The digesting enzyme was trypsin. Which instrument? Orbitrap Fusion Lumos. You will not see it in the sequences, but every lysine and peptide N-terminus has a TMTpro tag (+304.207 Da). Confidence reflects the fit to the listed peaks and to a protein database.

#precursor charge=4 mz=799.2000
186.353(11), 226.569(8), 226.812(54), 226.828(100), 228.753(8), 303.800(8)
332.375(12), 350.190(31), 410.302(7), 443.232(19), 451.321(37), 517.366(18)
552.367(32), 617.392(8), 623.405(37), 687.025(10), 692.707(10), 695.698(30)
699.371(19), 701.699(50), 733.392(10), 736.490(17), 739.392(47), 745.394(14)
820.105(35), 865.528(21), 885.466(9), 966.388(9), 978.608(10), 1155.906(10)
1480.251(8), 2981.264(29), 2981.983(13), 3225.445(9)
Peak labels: 451.321 (y1 +K), 552.367 (y2 +T), 623.405 (y3 +A), 736.490 (y4 +L), 865.528 (y5 +E), 978.608 (y6 +I), 699.371 (b3 +EQH), 350.190 (b3(2+)), 885.466 (b4 +W), 443.232 (b4(2+)), 701.699 (b12(3+)), 739.392 (b13(3+) +L), 820.105 (b15(3+) +IE)
First choice: EQHWPDKTGWTQLIELATK
P(correct): 0.99
Mods: only the fixed ones
Elemental formula: C128[13C]21H232N30[15N]6O40
Calculated mass: 3192.7753 Da
Precursor error: -1.4 ppm
Matched intensity: 48%
Bond coverage: 9 of 18
Order not fixed by the main ion series: E1-H3, P5-Q12